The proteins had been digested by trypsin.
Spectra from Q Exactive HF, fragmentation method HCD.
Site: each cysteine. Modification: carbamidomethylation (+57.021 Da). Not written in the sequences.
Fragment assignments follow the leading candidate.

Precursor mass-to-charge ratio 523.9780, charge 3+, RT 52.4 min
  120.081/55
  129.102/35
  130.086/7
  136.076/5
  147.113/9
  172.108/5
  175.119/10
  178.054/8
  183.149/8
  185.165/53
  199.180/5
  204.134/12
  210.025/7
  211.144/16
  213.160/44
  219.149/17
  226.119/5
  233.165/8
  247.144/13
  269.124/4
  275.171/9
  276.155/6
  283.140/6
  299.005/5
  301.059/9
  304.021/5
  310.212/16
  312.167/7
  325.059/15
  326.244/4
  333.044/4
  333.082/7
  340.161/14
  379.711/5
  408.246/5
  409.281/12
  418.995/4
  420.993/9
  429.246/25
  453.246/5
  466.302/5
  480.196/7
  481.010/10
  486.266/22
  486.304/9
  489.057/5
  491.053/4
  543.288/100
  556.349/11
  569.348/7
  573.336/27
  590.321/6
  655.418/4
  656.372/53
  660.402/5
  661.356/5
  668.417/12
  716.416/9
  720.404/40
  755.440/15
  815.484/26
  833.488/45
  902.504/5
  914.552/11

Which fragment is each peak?
mz,ion
147.113,y1
204.134,y2
275.171,y3
429.246,y5
486.266,y6
543.288,y7
656.372,y8
755.440,y9
902.504,y10
569.348,b5
668.417,b6
815.484,b7
408.246,b7++
914.552,b8
129.102,y1-H2O
130.086,y1-NH3
226.119,PGA internal
269.124,GGPG internal
283.140,GPGA internal
310.212,PLV internal
409.281,PLVV internal
556.349,PLVVF internal
655.418,PLVVFV internal
120.081,imm(F)

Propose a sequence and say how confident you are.
MKPLVVFVLGGPGAGK (0.99)

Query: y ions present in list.
y1, y2, y3, y5, y6, y7, y8, y9 and y10.